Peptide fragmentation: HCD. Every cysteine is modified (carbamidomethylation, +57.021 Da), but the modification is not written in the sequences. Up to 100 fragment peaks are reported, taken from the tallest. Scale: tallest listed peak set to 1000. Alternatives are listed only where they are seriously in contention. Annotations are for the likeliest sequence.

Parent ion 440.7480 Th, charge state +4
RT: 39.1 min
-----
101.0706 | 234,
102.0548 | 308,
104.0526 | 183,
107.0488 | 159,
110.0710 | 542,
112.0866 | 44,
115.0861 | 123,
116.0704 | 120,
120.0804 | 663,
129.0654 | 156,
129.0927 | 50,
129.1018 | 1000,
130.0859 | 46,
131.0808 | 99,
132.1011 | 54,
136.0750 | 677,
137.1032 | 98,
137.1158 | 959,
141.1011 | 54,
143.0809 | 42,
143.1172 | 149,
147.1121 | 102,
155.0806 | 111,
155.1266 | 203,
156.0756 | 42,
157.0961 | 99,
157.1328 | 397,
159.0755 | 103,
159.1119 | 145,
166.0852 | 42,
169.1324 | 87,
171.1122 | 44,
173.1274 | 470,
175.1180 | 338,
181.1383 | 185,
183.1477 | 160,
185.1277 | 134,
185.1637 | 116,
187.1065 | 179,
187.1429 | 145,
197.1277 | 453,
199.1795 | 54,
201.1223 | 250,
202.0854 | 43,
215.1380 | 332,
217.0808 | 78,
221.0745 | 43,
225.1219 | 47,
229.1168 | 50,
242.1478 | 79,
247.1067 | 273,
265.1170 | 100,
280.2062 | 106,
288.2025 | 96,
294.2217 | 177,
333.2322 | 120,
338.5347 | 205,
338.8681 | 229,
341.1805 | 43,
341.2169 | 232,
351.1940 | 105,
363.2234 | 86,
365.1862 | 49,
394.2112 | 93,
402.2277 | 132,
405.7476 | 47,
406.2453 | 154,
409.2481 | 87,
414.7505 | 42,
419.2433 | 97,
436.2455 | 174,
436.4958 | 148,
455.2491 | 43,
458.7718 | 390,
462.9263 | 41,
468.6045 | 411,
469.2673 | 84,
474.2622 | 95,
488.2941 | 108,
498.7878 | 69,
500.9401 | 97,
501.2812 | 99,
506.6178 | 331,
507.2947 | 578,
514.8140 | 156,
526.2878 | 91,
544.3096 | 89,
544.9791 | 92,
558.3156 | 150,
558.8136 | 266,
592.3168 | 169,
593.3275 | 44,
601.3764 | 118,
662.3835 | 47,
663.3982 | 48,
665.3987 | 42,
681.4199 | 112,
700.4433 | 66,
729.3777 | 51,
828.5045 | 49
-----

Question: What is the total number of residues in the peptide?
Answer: Residues: 14.

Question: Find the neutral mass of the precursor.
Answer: 1758.963 Da, found by subtracting 1.00728 from the m/z and multiplying the difference by 4.

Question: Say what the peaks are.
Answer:
y(1) +R 175.1180
y(2) +L 288.2025
y(3) +M 419.2433
y(6)++ +IRD 402.2277
y(7)++ +L 458.7718
y(8)++ +P 507.2947
y(8)+++ 338.5347
y(11)+++ +PRH 468.6045
y(12)+++ +N 506.6178
y(13)+++ +I 544.3096
y(8)-NH3++ 498.7878
b(2)-H2O 225.1219
b(5)-H2O 592.3168
b(6)-H2O 729.3777
b(6)-H2O++ 365.1862
a(1) 102.0548
a(2) 215.1380
parent-H2O++++ 436.2455
parent-NH3++++ 436.4958
immonium M 104.0526
immonium H 110.0710
immonium R-NH3 112.0866
y(8)+++ isotope 338.8681

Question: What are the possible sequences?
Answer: EINPRHPLIRDMLR
Chance of being right: 99%

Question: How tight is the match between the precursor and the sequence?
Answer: m/z calculated: 440.7492. Resulting error: -2.6 ppm.